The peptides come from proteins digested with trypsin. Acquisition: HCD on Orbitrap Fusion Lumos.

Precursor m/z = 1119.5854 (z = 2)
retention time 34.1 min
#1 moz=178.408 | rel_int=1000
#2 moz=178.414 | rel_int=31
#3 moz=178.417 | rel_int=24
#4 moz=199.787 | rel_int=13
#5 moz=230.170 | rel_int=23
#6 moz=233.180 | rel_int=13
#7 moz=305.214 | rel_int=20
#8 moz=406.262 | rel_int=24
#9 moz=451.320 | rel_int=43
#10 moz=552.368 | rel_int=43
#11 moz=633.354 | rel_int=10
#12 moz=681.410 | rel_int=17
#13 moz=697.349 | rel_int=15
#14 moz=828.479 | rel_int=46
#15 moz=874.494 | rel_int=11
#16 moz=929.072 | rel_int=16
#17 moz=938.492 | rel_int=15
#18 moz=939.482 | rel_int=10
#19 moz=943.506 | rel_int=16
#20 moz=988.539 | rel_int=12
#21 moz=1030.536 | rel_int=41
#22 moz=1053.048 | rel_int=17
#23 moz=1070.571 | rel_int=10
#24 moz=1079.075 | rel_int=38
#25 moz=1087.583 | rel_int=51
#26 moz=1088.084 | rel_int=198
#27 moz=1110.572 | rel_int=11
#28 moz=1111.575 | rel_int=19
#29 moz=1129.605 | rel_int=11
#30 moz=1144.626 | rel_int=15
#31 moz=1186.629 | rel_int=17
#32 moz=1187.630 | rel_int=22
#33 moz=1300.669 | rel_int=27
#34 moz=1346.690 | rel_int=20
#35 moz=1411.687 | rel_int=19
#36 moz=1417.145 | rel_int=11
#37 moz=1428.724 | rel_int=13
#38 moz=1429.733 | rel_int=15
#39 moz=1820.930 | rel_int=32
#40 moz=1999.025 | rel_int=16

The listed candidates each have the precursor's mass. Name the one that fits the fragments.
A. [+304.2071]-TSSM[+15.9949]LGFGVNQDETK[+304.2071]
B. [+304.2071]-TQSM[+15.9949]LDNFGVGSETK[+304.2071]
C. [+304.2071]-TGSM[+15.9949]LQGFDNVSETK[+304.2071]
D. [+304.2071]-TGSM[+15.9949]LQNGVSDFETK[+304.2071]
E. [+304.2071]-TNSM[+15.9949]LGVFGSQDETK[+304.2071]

[+304.2071]-TGSM[+15.9949]LQNGVSDFETK[+304.2071], listed as D. Matched b and y ions per candidate: 4 for A, 4 for B, 8 for C, 13 for D and 4 for E.

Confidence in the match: 0.99
Fragment matches:
305.214 → tag ion
406.262 → b1+
451.320 → y1+
552.368 → y2+
633.354 → b4-CH4SO+
681.410 → y3+
697.349 → b4+
828.479 → y4+
874.494 → b6-CH4SO+
938.492 → b6+
943.506 → y5+
988.539 → b7-CH4SO+
1030.536 → y6+
1087.583 → prec-CH4SO++
1110.572 → prec-H2O++
1129.605 → y7+
1144.626 → b9-CH4SO+
1186.629 → y8+
1187.630 → y8+ 13C
1300.669 → y9+
1346.690 → b11-CH4SO+
1428.724 → y10+
1429.733 → y10+ 13C